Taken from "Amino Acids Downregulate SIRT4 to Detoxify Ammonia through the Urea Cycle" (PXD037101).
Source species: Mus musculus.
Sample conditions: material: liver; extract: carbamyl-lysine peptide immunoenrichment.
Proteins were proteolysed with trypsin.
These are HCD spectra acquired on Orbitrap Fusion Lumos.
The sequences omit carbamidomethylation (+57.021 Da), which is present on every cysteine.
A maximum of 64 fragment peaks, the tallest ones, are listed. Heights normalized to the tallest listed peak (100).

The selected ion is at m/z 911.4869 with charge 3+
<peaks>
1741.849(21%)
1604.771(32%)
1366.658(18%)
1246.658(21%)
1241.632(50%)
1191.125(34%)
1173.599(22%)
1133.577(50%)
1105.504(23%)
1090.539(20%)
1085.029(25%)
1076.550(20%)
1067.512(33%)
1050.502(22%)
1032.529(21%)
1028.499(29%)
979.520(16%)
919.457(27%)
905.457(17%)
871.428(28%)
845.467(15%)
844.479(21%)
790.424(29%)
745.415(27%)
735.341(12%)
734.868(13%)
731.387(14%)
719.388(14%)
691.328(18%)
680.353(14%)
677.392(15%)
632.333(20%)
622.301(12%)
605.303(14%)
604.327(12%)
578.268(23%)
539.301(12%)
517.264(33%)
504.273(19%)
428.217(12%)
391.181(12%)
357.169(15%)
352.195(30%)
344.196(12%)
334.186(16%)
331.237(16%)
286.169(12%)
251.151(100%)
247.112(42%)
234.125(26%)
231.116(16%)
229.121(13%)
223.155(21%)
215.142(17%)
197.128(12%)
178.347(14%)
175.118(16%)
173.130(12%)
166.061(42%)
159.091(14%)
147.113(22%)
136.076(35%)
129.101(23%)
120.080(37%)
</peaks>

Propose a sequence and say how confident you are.
#1 IHTIVISVQHNEDITLEAMQEALK (prob. 90%)

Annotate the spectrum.
y1 = 147.11, y3 = 331.24, y6 = 719.39, y7 = 790.42, y8 = 919.46, y9 = 1032.53, y10 = 1133.58, y11 = 1246.66, y14 = 1604.77, y15 = 1741.85, y15++ = 871.43, y18++ = 1028.50, y19++ = 1085.03, y21++ = 1191.13, y22++ = 1241.63, b2 = 251.15, b3 = 352.20, y1-H2O = 129.10, y19-NH3++ = 1076.55, b3-H2O = 334.19, b13-H2O++ = 734.87, a2 = 223.16, internal-DI = 229.12

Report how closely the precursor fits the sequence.
Computed m/z 911.4811, giving +6.4 ppm error.

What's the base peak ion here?
The peak at m/z 251.151 comes from b2, that is, the first 2 residues (IH), charge 1+.

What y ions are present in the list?
y1, y3, y6, y7, y8, y9, y10, y11, y14, y15, y18, y19, y21 and y22.